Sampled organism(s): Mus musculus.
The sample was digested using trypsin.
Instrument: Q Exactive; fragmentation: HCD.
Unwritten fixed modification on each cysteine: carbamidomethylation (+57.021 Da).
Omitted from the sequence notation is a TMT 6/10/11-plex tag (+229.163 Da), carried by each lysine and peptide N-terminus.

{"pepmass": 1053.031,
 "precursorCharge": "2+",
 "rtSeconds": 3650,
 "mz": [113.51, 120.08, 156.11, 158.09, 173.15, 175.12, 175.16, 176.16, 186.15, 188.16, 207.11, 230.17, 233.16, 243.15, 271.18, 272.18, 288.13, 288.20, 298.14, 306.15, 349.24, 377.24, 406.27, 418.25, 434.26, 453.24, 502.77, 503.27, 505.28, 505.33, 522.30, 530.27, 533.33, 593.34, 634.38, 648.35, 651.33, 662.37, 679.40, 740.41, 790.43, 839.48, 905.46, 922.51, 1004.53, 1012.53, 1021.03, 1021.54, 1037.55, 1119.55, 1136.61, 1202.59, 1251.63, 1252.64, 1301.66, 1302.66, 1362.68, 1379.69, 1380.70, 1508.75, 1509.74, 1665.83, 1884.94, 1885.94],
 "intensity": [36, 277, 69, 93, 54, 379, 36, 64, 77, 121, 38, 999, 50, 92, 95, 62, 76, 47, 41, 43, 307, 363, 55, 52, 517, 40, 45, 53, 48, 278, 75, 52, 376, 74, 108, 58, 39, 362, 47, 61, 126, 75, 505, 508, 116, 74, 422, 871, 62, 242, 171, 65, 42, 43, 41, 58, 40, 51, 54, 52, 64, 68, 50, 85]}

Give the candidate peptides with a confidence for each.
  FGVEQDVDM(ox)VFASFIR | very strong

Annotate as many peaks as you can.
120.08 imm. F, 158.09 y1-NH3, 175.12 y1, 230.17 tag ion, 271.18 y2-NH3, 288.13 int(FAS-H2O), 288.20 y2, 306.15 int(FAS), 349.24 a1, 377.24 b1, 406.27 a2, 418.25 y3-NH3, 434.26 b2, 505.28 y4-NH3, 505.33 a3, 522.30 y4, 533.33 b3, 593.34 y5, 634.38 a4, 662.37 b4, 740.41 y6, 790.43 b5, 839.48 y7, 905.46 b6, 922.51 y8-CH4SO, 1004.53 b7, 1021.03 p-CH4SO²⁺, 1021.54 p-CH4SO²⁺+i, 1037.55 y9-CH4SO, 1119.55 b8, 1136.61 y10-CH4SO, 1202.59 b9-CH4SO, 1251.63 y11-CH4SO, 1252.64 y11-CH4SO+i, 1301.66 b10-CH4SO, 1302.66 b10-CH4SO+i, 1379.69 y12-CH4SO, 1380.70 y12-CH4SO+i, 1508.75 y13-CH4SO, 1509.74 y13-CH4SO+i

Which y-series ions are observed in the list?
y1, y2, y4, y5, y6 and y7.